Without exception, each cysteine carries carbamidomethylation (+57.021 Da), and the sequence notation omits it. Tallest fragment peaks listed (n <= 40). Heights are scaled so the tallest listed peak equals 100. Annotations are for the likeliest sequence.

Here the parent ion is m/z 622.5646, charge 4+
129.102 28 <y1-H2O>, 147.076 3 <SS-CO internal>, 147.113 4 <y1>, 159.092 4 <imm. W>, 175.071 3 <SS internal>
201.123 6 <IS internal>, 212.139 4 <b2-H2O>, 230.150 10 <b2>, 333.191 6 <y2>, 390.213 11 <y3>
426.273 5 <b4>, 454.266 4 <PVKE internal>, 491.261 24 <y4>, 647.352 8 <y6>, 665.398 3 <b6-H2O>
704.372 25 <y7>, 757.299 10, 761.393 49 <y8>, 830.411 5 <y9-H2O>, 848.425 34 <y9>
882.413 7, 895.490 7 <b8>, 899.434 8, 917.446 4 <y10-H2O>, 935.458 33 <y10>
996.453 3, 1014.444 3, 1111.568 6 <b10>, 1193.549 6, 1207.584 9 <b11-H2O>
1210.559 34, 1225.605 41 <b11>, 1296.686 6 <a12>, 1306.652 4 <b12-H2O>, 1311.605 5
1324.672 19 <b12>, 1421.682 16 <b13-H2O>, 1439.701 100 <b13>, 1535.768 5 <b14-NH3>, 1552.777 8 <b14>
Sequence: KTPVKEPN(+0.98)SENVDISSGGGVTGWK
Estimated probability: 0.95
Lower-ranked matches: none
Precursor mass error: +0.2 ppm
Explained intensity: 87%
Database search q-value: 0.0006
Residues whose order the peaks leave open: K1-T2, P3-V4, K5-N8, S9-E10, G19-V20

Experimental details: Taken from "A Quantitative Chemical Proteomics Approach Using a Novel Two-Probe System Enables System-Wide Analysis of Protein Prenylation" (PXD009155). Species listed for the study: Homo sapiens and Mus musculus. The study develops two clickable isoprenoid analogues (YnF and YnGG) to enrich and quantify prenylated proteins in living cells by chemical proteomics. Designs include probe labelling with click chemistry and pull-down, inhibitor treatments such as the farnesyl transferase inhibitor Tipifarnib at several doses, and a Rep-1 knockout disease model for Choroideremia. Digestion enzyme: trypsin. The instrument in this experiment was Q Exactive.